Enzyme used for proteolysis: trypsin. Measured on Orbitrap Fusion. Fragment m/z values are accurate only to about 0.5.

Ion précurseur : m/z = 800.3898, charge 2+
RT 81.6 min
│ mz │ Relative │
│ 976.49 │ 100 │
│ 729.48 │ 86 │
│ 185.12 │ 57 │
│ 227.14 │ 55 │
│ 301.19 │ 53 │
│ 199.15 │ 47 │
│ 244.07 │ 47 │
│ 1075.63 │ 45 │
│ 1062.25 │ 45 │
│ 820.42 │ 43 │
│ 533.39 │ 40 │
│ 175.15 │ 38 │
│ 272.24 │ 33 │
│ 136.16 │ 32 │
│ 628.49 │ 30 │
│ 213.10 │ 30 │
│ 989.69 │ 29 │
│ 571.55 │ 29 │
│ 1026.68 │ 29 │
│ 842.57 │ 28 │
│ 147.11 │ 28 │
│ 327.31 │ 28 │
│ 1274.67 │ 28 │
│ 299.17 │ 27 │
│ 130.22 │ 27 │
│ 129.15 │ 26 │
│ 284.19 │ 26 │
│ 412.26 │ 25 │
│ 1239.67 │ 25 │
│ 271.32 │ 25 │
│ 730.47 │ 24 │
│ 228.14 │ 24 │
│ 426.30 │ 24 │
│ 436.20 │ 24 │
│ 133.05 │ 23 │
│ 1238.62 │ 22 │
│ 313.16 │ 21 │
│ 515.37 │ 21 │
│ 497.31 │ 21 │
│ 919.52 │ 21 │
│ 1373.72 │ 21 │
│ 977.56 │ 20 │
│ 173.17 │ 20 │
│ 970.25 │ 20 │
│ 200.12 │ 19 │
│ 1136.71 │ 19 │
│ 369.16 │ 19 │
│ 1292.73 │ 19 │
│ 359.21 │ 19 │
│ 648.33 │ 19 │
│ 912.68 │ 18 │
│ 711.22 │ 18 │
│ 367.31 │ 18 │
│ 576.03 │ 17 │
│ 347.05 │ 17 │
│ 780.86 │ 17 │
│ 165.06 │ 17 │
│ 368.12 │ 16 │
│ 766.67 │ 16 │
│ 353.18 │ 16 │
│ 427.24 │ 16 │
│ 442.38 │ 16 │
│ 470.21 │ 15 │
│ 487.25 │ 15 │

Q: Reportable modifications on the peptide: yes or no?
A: Yes, record oxidation on M5.

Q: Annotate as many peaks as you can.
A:
y(1)-18: 129.15
y(1)-17: 130.22
immonium Y: 136.16
y(1): 147.11
b(2)-17: 227.14
b(2): 244.07
b(3)-17: 284.19
b(3): 301.19
y(3): 359.21
a(4): 436.20
y(5): 571.55
y(6): 628.49
y(7): 729.48
y(7) isotope: 730.47
y(8): 842.57
y(9): 989.69
y(10): 1136.71

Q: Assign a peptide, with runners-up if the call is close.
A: DQGYM(ox)FITGPDVIK
Match confidence: 99%